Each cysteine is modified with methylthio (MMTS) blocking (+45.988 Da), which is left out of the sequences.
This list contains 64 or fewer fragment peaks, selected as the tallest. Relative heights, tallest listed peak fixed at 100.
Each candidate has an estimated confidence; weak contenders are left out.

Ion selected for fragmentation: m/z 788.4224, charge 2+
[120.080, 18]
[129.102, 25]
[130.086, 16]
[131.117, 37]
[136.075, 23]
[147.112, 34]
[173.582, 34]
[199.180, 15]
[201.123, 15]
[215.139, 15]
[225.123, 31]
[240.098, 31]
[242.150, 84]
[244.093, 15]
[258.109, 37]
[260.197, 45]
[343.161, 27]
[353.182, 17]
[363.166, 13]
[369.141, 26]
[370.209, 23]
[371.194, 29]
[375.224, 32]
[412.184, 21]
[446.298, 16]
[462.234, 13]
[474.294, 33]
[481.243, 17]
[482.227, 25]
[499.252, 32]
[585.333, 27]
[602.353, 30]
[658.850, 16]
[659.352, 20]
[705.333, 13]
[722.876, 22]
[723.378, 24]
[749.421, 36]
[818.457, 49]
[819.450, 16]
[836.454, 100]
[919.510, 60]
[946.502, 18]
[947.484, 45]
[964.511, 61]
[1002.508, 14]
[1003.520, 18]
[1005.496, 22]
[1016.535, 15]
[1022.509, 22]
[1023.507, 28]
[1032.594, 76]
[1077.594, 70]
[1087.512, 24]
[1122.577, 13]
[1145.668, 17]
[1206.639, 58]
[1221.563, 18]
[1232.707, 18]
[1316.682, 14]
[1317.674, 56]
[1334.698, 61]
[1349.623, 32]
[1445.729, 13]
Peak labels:
y1 +K 147.112
y2 +L 260.197
y3 +D 375.224
y4 +V 474.294
y5 +Q 602.353
y6 +F 749.421
y7 +S 836.454
y8 +Q 964.511
y9 +L 1077.594
y10 +E 1206.639
y11 +Q 1334.698
b2 +IQ 242.150
b3 +Q 370.209
b4 +E 499.252
y1-18 129.102
y1-17 130.086
y8-18 946.502
y8-17 947.484
y11-18 1316.682
y11-17 1317.674
y11-18^2 658.850
y12-17 1445.729
y12-18^2 722.876
b2-17 225.123
b3-17 353.182
b4-18 481.243
b4-17 482.227
int(QE-18) 240.098
int(QE) 258.109
int(QSF) 363.166
int(QEL) 371.194
int(SFQV) 462.234
immonium F 120.080
y11-18^2 isotope 659.352
y12-18^2 isotope 723.378
Putative peptide: IQQELQSFQVDLK [high]
Modifications: none; Error: -0.1 ppm; Explained intensity: 62%; Backbone bonds with an ion: 11 of 12; Protein: Prominin-2 (Prom2, Q3UUY6); Precursor neutral mass: 1574.830 Da; Residues whose order the peaks leave open: I1-Q2
Probably mixed in: VDQSILTGESVSVIK (2+), giving b3 343.161, y4 446.298, y9 919.510, y10 1032.594, y12 1232.707

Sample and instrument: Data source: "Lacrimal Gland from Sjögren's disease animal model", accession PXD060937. Source organism: Mus musculus. The study compares the lacrimal gland proteome of a mouse model of Sjögren's disease and aqueous-deficient dry eye with wild-type control mice. Lacrimal glands from 38-week-old male NOD-derived NOR/LtJ mice and age- and sex-matched BALB/c controls were analysed by label-free quantitative proteomics. Sample details: material: lacrimal gland; strain: NOR/LtJ (NOD-derived); health: Sjögren's disease model (dry eye); time: 38 weeks of age; extract: urea lysate, S-Trap tryptic digest. enzyme=trypsin. Measured on Orbitrap Fusion ETD (HCD).